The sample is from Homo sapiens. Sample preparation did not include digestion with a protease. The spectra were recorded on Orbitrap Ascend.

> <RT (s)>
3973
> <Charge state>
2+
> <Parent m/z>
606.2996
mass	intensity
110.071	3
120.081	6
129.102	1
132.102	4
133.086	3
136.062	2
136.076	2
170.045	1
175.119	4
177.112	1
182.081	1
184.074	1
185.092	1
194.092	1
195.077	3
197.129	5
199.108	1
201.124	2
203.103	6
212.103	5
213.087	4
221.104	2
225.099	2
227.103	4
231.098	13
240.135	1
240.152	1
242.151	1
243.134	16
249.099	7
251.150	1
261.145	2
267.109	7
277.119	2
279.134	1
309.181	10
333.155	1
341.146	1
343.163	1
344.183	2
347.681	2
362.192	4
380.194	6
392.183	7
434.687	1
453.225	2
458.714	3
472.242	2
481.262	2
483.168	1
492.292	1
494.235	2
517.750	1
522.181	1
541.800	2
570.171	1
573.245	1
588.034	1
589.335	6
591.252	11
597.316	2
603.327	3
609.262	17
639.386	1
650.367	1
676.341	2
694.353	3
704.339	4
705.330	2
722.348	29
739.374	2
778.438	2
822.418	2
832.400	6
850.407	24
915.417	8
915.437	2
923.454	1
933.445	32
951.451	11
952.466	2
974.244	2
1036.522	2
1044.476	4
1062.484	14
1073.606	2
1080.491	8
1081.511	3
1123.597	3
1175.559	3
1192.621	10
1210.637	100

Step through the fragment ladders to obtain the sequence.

The precursor has m/z 606.2996 and charge 2+, which gives a neutral mass of 1210.585 Da.

We read the y series from the C-terminus, starting from water plus a proton (19.018):
y1 132.102: +113.084 = L/I
y2 261.145: +129.043 = E
y3 362.192: +101.047 = T
y5 603.327: +241.135 = a gap that fits L/I + Q (order open)
y7 832.400: +229.073 = a gap that fits D + N (order open)
Difference between MH+ and the last y ion: 379.19 = an unresolved gap

b series, read from the N-terminus, starting from a proton (1.007):
b2 267.109: +266.102 = a gap that fits E + H (order open)
b3 380.194: +113.085 = L/I
b4 494.235: +114.041 = N
b5 609.262: +115.027 = D
b6 722.348: +113.086 = L/I
b7 850.407: +128.059 = Q
b8 951.451: +101.044 = T
b9 1080.491: +129.040 = E
Step from the last b ion to MH+ less water: 113.09 = L/I

The steps fix <266.102>LNDLQTEL, where a mass stands for residues that they leave open. L stands for leucine or isoleucine, which have the same mass.

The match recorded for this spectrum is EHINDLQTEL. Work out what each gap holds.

266.102: EH, 266.102 by calculation
Total: 1210.583 Da calculated, 1210.585 Da from the precursor.

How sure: 0.99
Identified fragments: 110.071: H immonium | 132.102: y1 | 203.103: int TE-CO | 213.087: int TE-H2O | 231.098: int TE | 242.151: int LQ | 243.134: y2-H2O | 249.099: b2-H2O | 251.150: int HI | 261.145: y2 | 267.109: b2 | 343.163: int IND | 344.183: y3-H2O | 362.192: y3 | 380.194: b3 | 472.242: y4-H2O | 494.235: b4 | 591.252: b5-H2O | 603.327: y5 | 609.262: b5 | 694.353: a6 | 704.339: b6-H2O | 705.330: b6-NH3 | 722.348: b6 | 832.400: y7 | 850.407: b7 | 923.454: a8 | 933.445: b8-H2O | 951.451: b8 | 1062.484: b9-H2O | 1080.491: b9